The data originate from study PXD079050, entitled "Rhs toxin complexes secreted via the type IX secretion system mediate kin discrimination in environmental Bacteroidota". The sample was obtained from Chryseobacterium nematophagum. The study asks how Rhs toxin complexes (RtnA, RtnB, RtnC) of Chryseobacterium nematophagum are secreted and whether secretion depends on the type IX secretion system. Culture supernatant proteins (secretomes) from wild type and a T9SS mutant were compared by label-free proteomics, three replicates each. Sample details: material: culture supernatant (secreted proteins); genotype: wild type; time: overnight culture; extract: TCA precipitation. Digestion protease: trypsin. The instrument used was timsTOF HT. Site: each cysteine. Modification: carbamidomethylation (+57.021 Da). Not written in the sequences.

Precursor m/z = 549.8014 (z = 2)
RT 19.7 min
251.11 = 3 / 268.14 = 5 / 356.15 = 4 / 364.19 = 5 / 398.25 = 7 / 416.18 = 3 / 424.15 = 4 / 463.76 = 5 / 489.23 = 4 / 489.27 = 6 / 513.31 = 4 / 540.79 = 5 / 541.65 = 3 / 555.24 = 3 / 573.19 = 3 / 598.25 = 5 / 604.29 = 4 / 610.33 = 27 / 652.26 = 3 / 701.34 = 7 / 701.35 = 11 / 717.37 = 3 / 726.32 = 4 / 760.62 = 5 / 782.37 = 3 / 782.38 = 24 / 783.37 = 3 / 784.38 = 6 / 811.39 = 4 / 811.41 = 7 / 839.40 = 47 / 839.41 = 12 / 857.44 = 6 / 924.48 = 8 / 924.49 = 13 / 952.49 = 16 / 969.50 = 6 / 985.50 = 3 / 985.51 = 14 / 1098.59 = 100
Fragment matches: 398.25 [b3], 489.27 [y5], 540.79 [precursor-H2O^2], 555.24 [internal PN[Deamidated]GDGL], 604.29 [y6], 610.33 [b5], 701.35 [y7], 782.38 [b7], 811.41 [a8], 839.40 [b8], 857.44 [y8], 924.49 [a9], 952.49 [b9], 985.51 [y9], 1098.59 [precursor]
Rank 1: IQRPN[Deamidated]GDGLK
P(correct): 99%
Also possible: none close
Modified residues: deamidation on N5
Share of listed intensity explained: 72%
Bonds covered: 8 of 9
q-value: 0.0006
Precursor neutral mass: 1097.588 Da
Stretches of unproven order: G6-D7